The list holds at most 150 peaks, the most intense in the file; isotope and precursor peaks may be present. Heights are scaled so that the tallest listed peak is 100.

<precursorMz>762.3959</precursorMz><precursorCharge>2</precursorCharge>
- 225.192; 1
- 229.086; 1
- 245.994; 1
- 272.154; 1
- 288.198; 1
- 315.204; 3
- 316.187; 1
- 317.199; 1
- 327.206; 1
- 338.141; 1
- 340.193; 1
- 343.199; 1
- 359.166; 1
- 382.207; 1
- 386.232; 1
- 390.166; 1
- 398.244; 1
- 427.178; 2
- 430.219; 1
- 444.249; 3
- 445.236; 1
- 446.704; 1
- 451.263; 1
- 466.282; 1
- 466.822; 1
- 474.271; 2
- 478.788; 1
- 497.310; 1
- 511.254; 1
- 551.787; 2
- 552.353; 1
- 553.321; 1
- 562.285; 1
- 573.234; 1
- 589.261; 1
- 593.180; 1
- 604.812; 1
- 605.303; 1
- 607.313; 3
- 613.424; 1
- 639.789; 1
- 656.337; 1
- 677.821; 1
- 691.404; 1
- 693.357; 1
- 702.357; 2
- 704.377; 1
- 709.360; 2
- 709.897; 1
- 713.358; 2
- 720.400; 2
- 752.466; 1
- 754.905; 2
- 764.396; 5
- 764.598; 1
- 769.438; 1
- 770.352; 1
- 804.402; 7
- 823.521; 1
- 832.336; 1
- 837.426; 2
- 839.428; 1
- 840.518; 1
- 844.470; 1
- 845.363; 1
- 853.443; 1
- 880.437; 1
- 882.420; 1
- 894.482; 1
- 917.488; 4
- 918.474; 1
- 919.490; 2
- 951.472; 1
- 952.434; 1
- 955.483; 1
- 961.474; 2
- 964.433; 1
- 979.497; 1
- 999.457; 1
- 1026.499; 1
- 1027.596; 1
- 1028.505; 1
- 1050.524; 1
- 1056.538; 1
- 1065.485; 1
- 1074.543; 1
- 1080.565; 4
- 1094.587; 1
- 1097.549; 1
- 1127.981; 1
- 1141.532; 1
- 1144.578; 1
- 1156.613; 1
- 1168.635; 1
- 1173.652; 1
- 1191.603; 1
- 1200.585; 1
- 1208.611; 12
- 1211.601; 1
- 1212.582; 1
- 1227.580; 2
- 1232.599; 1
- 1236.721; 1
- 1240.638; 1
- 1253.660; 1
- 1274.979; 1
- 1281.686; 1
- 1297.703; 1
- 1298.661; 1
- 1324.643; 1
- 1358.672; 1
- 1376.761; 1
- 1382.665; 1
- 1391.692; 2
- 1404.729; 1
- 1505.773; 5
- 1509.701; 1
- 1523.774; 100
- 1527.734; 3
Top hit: TK(+86.04)QYLC(+57.02)VADLAR
ID confidence: 40%
Precursor neutral mass: 1522.777 Da
Labelled peaks:
m/z 1208.611: y10+
m/z 804.402: y7+
m/z 1080.565: y9+
m/z 917.488: y8+
m/z 607.313: b4+
m/z 444.249: b3+
m/z 720.400: b5+
m/z 474.271: y4+
m/z 961.474: b7-H2O+
m/z 316.187: b2+
m/z 288.198: a2+
m/z 1050.524: b8+
m/z 604.812: y10++
m/z 979.497: b7+
m/z 880.437: b6+
m/z 1191.603: y10-NH3+
m/z 1404.729: y11-H2O+

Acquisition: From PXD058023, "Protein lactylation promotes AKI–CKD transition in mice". The material is from Mus musculus. The study asks whether protein lactylation drives the transition from acute kidney injury to chronic kidney disease in mice. Severe and moderate ischemic AKI models (35 or 25 min bilateral renal ischemia) were compared, and the lactylome of kidney tissue was profiled over time after injury. Sample details: material: kidney. enzyme=trypsin. Tandem mass spectra were obtained on timsTOF Pro. Where isotope peaks gave a fragment's charge, it was converted to its singly charged m/z.